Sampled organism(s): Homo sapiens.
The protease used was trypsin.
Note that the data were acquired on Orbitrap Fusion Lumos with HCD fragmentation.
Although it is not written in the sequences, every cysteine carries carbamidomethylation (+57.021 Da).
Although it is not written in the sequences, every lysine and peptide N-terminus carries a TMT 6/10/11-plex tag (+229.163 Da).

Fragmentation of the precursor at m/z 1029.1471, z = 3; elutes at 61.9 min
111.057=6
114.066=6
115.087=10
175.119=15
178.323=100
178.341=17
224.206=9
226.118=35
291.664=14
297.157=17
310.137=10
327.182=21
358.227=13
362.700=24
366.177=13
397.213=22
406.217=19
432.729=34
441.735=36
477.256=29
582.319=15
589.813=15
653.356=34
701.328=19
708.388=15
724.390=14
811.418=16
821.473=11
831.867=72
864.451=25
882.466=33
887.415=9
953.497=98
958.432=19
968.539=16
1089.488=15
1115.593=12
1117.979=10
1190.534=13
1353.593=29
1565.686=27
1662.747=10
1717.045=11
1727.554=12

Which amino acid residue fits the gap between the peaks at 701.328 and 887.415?
Delta = 186.087; match: tryptophan (W) (residue mass 186.079).

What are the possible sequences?
- QSHAASAAPQASSPPDYTMAWAEYYR [99%]

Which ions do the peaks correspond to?
175.119 = y1 | 226.118 = int(PQ) | 291.664 = b3²⁺ | 297.157 = int(APQ) | 327.182 = b4²⁺ | 358.227 = b1 | 362.700 = b5²⁺ | 397.213 = b6-H2O²⁺ | 406.217 = b6²⁺ | 432.729 = b7-H2O²⁺ | 441.735 = b7²⁺ | 477.256 = b8²⁺ | 582.319 = b3 | 589.813 = b10²⁺ | 653.356 = b4 | 701.328 = y5 | 724.390 = b5 | 811.418 = b6 | 831.867 = y13²⁺ | 864.451 = b7-H2O | 882.466 = b7 | 887.415 = y6 | 953.497 = b8 | 958.432 = y7 | 1089.488 = y8 | 1190.534 = y9 | 1353.593 = y10 | 1565.686 = y12 | 1662.747 = y13

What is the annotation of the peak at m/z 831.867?
m/z 831.867 corresponds to y13²⁺, i.e. the last 13 residues (PPDYTMAWAEYYR), charge 2+.

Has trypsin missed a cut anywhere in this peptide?
There are none.

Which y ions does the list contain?
y1, y5, y6, y7, y8, y9, y10, y12 and y13.

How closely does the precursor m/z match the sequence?
Calculated m/z 1029.1486 implies an error of -1.4 ppm.